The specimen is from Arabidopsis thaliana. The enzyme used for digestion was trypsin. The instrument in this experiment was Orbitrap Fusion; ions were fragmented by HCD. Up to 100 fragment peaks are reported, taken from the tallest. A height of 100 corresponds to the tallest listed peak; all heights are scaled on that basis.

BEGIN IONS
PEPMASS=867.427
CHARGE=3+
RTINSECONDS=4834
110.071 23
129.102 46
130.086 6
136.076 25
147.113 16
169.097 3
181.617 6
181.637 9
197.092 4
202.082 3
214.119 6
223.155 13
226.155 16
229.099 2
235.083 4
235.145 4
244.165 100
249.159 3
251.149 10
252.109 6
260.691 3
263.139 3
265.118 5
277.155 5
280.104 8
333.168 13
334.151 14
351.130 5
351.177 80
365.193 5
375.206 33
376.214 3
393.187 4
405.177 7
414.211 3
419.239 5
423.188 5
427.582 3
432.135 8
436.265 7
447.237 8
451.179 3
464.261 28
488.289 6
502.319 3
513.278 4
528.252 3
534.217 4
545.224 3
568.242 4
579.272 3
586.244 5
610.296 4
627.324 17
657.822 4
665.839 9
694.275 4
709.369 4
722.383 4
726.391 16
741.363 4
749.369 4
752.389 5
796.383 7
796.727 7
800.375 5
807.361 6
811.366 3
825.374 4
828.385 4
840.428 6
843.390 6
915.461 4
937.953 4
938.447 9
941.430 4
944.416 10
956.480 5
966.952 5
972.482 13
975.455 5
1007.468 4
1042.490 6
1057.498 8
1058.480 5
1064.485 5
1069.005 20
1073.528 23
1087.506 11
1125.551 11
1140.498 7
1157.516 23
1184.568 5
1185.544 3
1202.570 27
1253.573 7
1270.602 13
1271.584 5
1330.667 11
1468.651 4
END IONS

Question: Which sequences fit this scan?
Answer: VNHIYVNSDDIKETGYTYIMPK, probability 98%

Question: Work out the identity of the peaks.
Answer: y2 244.165, b3 351.177, y1-H2O 129.102, y3 375.206, b4 464.261, y10 1202.570, Y immonium 136.076, H immonium 110.071, y9 1073.528, b10 1157.516, y18++ 1069.005, b5 627.324, b6 726.391, y2-H2O 226.155, y1 147.113, b3-NH3 334.151, internal HI-CO 223.155, b3-H2O 333.168, b11 1270.602, y8 972.482, y19++ 1125.551, y11 1330.667, internal HI 251.149, y16++ iso1 938.447, y11++ 665.839, b4-NH3 447.237, internal NSDD 432.135, b11-NH3 1253.573, a4 436.265, b10-NH3 1140.498, b7 840.428, b9 1042.490, internal NH 252.109, y4 488.289, y1-NH3 130.086, b2 214.119, internal NHI 365.193, internal IY 277.155, y6 752.389, internal TGYT 423.188, b17-NH3++ 966.952, y10-H2O 1184.568, b17++ 975.455, internal YT 265.118, b6-NH3 709.369, y16++ 937.953, internal HIYV 513.278, b5-NH3 610.296, y12++ 722.383, y7 915.461, b2-NH3 197.092, internal YV-CO 235.145, b10++ 579.272, internal HIY 414.211, internal NS 202.082, y10-NH3 1185.544, internal ETGY 451.179, internal NHIY 528.252, internal IY-CO 249.159, internal YV 263.139, internal MP 229.099

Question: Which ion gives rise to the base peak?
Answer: It is y2 at m/z 244.165: the last 2 residues (PK), charge 1+.